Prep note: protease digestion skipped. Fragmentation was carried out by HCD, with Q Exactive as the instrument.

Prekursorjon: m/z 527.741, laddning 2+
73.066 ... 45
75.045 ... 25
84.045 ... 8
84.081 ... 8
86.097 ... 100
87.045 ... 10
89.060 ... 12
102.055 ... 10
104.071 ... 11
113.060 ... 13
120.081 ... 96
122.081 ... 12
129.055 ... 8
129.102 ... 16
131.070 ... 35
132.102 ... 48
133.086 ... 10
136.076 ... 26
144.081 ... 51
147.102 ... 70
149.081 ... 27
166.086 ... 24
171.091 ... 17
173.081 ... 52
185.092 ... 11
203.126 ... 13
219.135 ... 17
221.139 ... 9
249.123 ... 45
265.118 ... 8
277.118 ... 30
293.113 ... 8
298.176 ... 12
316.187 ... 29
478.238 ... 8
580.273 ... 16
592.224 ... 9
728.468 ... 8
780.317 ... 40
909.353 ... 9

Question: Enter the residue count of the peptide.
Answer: 9 residues long.

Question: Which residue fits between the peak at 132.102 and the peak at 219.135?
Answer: The gap is 87.033, which matches serine (S), residue mass 87.032.

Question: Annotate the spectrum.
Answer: 84.05 is E-H2O immonium; 86.10 is L/I immonium; 102.06 is E immonium; 120.08 is F immonium; 132.10 is y1; 219.14 is y2; 249.12 is a2; 277.12 is b2; 298.18 is y3-H2O; 316.19 is y3; 592.22 is b5

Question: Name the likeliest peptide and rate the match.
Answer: FEAEDFPSL
How sure: 0.99

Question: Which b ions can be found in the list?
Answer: b2 and b5.

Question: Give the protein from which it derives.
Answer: Vasculin (GPBP1, Q86WP2), residues 132 to 140.